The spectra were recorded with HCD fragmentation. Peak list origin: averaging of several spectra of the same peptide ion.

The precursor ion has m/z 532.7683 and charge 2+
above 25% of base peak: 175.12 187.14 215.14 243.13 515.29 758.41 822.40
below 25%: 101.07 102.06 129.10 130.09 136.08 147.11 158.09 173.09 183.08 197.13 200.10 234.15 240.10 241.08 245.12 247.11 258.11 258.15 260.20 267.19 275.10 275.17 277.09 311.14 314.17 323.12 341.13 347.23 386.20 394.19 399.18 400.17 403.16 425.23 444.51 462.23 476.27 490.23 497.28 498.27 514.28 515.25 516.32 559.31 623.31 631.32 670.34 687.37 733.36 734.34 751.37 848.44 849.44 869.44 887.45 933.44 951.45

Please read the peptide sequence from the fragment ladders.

In neutral form, the 2+ precursor at m/z 532.7683 has a mass of 1063.522 Da.

y ladder (C-terminus first), start = water + proton (19.018):
y1 147.11: +128.09 = K
y2 260.20: +113.09 = L/I
y3 347.23: +87.03 = S
y4 476.27: +129.04 = E
y5 623.31: +147.04 = M(+15.99)
y6 751.37: +128.06 = Q
y7 822.40: +71.03 = A
y8 951.45: +129.05 = E
Taking the last y ion from MH+ leaves 113.08 = L/I

b fragments, read from the N-terminus, starting with one proton (1.007):
b2 243.13: +242.12 = possibly E + L/I, or K + N (order not shown)
b3 314.17: +71.04 = A

Record: peptide LEAQM[+15.9949]ESLK, matched; mass 1063.522 Da, calculated. Note that the steps do not separate L from I.

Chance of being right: 99%
Labelled peaks: 147.11 -> y1+, 260.20 -> y2+, 347.23 -> y3+, 476.27 -> y4+, 623.31 -> y5+, 751.37 -> y6+, 822.40 -> y7+, 951.45 -> y8+, 243.13 -> b2+, 314.17 -> b3+, 129.10 -> y1-H2O+, 130.09 -> y1-NH3+, 559.31 -> y5-CH4SO+, 687.37 -> y6-CH4SO+, 733.36 -> y6-H2O+, 734.34 -> y6-NH3+, 758.41 -> y7-CH4SO+, 887.45 -> y8-CH4SO+, 933.44 -> y8-H2O+, 215.14 -> a2+, 101.07 -> imm Q, 102.06 -> imm E